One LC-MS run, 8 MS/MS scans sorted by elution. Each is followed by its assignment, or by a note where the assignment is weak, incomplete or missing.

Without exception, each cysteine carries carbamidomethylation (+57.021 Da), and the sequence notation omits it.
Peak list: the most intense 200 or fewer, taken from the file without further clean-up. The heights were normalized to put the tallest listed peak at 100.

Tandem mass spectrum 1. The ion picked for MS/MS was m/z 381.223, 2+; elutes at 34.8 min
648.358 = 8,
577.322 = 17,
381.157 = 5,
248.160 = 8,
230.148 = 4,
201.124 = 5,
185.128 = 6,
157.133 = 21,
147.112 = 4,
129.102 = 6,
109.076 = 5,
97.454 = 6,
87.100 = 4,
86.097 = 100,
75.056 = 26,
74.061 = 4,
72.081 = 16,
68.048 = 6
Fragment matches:
imm V	72.081
imm T	74.061
imm L/I	86.097
imm L/I isotope	87.100
y1-18	129.102
y1	147.112
a2	157.133
b2	185.128
TV internal	201.124
y2-18	230.148
y2	248.160
y5	577.322
y6	648.358
Best match: LATVETK
Probability correct: 60%
Next best: ALDTLTK - 5%; AITEVTK - 5%; AIDLTTK - 5%
More than one sequence is compatible with the scan.

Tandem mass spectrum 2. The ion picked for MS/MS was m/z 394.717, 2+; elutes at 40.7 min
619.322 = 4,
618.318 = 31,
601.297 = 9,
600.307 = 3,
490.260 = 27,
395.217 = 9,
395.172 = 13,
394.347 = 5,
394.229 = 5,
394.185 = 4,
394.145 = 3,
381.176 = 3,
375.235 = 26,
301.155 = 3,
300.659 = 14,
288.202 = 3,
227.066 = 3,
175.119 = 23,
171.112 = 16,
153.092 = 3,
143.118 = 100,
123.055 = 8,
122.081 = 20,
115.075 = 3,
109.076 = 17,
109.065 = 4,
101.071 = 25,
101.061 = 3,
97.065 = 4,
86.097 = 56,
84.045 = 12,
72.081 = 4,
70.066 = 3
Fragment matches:
imm V	72.081
imm Q-17	84.045
imm L/I	86.097
imm Q	101.071
a2	143.118
b2	171.112
y1	175.119
y2	288.202
y5-18^2	300.659
y3	375.235
y4	490.260
y5-18	600.307
y5-17	601.297
y5	618.318
y5 isotope	619.322
Best match: AVQDSLR
Probability correct: 90%

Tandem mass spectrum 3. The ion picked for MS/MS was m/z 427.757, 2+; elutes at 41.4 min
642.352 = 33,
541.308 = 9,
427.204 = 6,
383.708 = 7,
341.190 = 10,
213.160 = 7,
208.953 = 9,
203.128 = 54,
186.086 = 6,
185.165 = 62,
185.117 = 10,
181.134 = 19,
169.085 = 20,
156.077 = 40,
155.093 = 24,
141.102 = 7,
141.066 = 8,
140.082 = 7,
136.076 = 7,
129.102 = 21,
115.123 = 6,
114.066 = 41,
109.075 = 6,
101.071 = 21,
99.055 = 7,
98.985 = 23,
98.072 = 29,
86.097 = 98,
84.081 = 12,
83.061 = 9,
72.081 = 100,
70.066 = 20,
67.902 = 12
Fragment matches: none
Best match: unknown

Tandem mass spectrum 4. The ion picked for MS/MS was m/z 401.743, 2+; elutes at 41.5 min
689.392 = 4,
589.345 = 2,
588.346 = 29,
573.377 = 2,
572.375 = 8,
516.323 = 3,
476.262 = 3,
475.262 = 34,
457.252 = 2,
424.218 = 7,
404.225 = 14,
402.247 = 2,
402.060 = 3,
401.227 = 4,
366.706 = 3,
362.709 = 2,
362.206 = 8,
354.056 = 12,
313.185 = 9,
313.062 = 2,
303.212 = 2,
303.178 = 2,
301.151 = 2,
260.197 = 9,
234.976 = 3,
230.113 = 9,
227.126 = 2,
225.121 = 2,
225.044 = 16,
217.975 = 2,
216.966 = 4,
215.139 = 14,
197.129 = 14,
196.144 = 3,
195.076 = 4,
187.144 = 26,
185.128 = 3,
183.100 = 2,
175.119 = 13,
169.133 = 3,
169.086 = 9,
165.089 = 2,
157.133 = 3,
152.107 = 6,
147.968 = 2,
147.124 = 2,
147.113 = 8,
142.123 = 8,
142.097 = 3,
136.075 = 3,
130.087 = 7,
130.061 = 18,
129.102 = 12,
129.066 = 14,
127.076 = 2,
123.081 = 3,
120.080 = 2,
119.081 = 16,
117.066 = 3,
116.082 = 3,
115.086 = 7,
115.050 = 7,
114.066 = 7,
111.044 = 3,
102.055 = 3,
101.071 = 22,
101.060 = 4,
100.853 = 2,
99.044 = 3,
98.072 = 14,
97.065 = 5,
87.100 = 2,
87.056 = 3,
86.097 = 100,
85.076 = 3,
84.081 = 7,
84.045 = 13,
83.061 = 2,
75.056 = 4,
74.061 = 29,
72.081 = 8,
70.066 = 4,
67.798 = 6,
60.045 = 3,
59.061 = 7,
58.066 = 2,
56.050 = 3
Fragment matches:
imm T	74.061
imm L/I	86.097
imm L/I isotope	87.100
y1	175.119
a2	187.144
b2-18	197.129
b2	215.139
ATG internal	230.113
ATGA internal	301.151
y3	303.178
y4	404.225
y5-18	457.252
y5	475.262
y5 isotope	476.262
y6	588.346
y6 isotope	589.345
y7	689.392
Best match: LTIATGAR
Probability correct: 95%

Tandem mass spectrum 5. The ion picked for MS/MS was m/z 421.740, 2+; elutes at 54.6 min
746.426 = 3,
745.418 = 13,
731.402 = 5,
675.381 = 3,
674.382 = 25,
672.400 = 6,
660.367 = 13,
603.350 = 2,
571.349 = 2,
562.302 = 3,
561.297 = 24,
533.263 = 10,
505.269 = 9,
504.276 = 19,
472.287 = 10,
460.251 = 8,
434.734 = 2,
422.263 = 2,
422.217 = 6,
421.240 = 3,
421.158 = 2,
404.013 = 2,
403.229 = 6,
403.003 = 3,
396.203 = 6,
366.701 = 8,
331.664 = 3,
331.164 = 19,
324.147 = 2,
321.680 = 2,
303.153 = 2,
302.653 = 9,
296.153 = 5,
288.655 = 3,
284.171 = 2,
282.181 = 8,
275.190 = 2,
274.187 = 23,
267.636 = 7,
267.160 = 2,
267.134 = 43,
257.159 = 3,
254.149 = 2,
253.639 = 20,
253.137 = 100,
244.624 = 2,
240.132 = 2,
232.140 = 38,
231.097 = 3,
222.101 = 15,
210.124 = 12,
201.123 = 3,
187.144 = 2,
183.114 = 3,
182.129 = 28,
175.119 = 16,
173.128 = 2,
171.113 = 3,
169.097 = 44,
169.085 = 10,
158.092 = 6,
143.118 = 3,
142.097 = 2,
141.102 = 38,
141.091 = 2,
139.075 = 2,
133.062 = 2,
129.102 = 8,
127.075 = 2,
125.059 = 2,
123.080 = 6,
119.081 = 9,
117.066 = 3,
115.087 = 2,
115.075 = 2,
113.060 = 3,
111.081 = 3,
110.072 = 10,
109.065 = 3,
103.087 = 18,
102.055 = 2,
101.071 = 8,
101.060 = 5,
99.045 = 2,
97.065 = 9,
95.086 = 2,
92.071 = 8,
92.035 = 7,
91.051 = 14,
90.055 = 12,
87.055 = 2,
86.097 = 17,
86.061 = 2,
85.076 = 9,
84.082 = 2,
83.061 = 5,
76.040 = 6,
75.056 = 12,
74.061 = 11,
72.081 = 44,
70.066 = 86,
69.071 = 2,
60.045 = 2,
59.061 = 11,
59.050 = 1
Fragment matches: none
Best match: unassigned

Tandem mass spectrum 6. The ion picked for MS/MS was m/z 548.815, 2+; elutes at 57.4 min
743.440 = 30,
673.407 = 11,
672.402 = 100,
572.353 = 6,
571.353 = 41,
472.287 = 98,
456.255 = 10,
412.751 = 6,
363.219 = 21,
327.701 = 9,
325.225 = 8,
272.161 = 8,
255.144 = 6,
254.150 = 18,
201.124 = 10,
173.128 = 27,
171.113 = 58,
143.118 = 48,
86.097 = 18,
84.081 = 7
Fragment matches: none
Best match: unknown

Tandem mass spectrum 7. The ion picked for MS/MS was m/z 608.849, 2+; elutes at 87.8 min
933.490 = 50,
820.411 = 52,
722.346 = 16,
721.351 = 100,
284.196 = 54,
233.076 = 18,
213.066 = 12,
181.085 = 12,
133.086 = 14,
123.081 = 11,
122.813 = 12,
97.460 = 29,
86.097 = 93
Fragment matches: none
Best match: no confident match

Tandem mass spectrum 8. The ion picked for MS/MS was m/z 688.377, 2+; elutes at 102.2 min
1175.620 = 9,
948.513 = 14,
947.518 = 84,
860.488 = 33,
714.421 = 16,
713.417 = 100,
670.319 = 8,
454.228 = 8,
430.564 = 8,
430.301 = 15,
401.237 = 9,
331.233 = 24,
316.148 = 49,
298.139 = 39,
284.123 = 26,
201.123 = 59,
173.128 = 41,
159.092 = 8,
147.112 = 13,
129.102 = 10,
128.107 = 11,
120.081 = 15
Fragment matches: none
Best match: no peptide assigned

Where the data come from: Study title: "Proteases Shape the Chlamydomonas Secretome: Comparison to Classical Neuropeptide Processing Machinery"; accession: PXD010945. The sample comes from Chlamydomonas reinhardtii. Proteins were cut into peptides with trypsin. The instrument was Orbitrap Fusion.